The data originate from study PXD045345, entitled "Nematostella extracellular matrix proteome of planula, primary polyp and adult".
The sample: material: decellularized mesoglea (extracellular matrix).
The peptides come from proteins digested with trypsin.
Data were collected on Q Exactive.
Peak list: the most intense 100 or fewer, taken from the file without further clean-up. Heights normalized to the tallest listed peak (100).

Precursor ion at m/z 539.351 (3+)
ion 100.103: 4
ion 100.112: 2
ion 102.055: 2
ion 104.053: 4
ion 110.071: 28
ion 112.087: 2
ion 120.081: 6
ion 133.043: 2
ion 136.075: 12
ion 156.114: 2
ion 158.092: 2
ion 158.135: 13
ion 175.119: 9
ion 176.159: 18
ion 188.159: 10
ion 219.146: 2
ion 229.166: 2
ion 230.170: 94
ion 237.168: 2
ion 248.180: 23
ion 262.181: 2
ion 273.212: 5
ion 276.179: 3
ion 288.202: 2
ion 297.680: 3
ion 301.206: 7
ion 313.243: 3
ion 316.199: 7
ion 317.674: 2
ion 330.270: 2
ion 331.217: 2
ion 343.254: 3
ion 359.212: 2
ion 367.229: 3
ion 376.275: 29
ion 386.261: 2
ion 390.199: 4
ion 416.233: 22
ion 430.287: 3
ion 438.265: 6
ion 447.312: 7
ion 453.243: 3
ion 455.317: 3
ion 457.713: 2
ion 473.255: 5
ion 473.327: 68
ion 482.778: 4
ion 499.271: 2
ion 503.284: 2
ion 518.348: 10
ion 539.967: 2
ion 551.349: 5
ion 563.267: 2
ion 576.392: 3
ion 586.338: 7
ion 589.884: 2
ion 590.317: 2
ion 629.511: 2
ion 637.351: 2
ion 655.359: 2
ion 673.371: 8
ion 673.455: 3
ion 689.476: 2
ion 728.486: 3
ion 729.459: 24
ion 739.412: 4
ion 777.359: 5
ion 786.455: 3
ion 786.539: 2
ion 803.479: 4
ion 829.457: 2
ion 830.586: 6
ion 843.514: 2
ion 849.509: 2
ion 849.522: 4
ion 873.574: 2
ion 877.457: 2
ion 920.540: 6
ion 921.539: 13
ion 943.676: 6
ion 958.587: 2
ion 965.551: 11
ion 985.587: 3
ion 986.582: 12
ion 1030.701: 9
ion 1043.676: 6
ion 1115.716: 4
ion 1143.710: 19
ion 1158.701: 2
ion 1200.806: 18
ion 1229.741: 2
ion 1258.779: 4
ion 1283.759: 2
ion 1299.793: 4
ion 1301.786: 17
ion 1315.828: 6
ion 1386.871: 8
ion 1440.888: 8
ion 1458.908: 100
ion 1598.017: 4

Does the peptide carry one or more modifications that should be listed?
Yes. On the peptide: a TMT 6/10/11-plex tag on the N-terminus, a TMT 6/10/11-plex tag on K7 and a TMT 6/10/11-plex tag on K9.

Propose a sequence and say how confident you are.
(tmt)-ADGLSLK(tmt)PK(tmt) 0.99

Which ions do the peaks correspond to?
376.28 is y1, 473.33 is y2, 237.17 is y2 2+, 830.59 is y3, 943.68 is y4, 1030.70 is y5, 1200.81 is y7, 1315.83 is y8, 301.21 is b1, 416.23 is b2, 473.26 is b3, 586.34 is b4, 673.37 is b5, 786.46 is b6, 1143.71 is b7, 455.32 is y2-H2O, 655.36 is b5-H2O, 273.21 is a1, 1115.72 is a7, 230.17 is intact tag

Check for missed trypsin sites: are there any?
There are none.

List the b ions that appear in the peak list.
b1, b2, b3, b4, b5, b6 and b7.

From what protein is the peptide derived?
Uncharacterized protein (NEMVEDRAFT_v1g204696, A7S015), residues 618 to 626 (other genes whose proteins hold it: 1).